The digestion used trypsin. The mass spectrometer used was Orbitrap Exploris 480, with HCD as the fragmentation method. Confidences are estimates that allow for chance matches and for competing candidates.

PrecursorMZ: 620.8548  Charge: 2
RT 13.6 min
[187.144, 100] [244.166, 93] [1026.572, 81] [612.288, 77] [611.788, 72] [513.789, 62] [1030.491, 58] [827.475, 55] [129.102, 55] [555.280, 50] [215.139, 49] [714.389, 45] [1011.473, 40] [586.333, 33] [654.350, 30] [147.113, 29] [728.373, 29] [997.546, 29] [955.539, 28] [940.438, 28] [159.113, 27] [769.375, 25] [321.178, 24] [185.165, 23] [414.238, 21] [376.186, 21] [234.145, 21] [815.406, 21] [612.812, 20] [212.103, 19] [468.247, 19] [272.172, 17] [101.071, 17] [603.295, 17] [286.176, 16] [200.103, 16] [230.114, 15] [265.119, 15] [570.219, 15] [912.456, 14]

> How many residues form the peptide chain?
Residues: 11.

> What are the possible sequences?
TIAQLQGREPK (confidence 99%)

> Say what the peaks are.
187.144 = a2; 244.166 = y2; 1026.572 = y9; 513.789 = y9++; 827.475 = y7; 129.102 = y1-H2O; 215.139 = b2; 714.389 = y6; 586.333 = y5; 147.113 = y1; 997.546 = b9; 955.539 = y8; 414.238 = b4; 101.071 = imm Q; 286.176 = b3; 200.103 = int(AQ)